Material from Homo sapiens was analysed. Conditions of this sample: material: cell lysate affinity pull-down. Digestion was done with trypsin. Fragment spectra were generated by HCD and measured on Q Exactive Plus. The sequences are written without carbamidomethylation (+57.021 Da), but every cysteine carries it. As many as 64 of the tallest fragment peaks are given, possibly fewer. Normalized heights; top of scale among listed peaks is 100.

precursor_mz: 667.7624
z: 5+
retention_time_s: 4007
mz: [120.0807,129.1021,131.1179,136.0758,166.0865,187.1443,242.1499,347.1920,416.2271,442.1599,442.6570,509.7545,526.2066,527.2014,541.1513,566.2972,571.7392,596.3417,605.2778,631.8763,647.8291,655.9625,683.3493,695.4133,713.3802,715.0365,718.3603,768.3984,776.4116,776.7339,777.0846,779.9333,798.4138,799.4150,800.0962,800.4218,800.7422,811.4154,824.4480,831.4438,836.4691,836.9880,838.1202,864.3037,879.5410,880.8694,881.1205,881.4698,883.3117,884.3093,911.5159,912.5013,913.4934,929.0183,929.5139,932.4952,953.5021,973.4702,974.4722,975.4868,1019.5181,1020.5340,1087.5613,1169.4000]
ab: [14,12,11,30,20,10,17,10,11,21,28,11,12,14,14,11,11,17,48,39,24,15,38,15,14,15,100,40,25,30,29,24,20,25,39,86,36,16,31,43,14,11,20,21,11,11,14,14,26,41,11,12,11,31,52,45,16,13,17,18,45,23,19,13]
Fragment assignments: y8(2+) = 509.7545, y9(2+) +L = 566.2972, y10(2+) +Y = 647.8291, y11(2+) +A = 683.3493, y13(2+) +GL = 768.3984, y19(3+) = 715.0365, y21(3+) +AI = 776.4116, y22(3+) +A = 800.0962, b5 = 596.3417, b6 +V = 695.4133, b7 +E = 824.4480, b15(2+) = 779.9333, b16(2+) +L = 836.4691, b18(2+) +QG = 929.0183, int GAL = 242.1499, Imm-Y = 136.0758, b18(2+)+i = 929.5139
Candidates:
1. KPLQEVEIAAITHGALQGLAYLHSHTMIHR [very likely, 90%]
PTMs: none | Elemental formula: C149H240N44O41S | Calculated monoisotopic mass: 3333.7768 Da | Mass error: -0.4 ppm | Share of listed intensity explained: 28% | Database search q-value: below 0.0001 | Protein match: Serine/threonine-protein kinase TAO1 (TAOK1, Q7L7X3) | Precursor neutral mass: 3333.776 Da | Order taken from the database: K1-E5, A10-I11, T12-A15, H23-R30